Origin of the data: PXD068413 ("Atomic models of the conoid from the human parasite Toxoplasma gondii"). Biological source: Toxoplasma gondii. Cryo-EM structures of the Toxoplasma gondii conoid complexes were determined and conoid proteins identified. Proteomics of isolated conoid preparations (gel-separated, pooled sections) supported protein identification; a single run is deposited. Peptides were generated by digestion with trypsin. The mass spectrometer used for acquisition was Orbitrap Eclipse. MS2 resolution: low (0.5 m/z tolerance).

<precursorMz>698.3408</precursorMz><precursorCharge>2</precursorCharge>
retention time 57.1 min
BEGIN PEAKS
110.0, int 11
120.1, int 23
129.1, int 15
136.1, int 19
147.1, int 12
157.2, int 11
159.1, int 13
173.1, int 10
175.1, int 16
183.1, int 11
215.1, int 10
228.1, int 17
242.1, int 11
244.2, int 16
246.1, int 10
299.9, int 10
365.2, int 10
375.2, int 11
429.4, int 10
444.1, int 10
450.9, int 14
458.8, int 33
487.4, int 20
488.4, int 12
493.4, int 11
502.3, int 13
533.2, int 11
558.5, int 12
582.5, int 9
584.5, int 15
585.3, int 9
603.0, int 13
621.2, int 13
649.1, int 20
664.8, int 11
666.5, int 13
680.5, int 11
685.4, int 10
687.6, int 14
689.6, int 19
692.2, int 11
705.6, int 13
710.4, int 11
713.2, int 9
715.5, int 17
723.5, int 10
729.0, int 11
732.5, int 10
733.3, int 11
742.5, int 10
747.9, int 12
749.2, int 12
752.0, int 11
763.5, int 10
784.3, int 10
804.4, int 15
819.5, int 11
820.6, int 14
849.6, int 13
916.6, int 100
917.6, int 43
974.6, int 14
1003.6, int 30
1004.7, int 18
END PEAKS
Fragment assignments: 120.1: F immonium, 157.2: y1-18, 159.1: b2, 175.1: y1, 228.1: b3-18, 244.2: y2-18, 246.1: b3, 365.2: a4, 375.2: y3 or b4-18, 458.8: y8^2, 689.6: p-18^2, 732.5: y6, 819.5: y7, 916.6: y8, 917.6: y8+i, 1003.6: y9, 1004.7: y9+i
Putative peptide: ASSFSPSEDLLSR, secure, 99%
Mods: none
Monoisotopic mass: 1394.6678 Da
Precursor error: -0.5 ppm
Precursor neutral mass: 1394.667 Da
Stretches of unproven order: A1-S2, E8-S12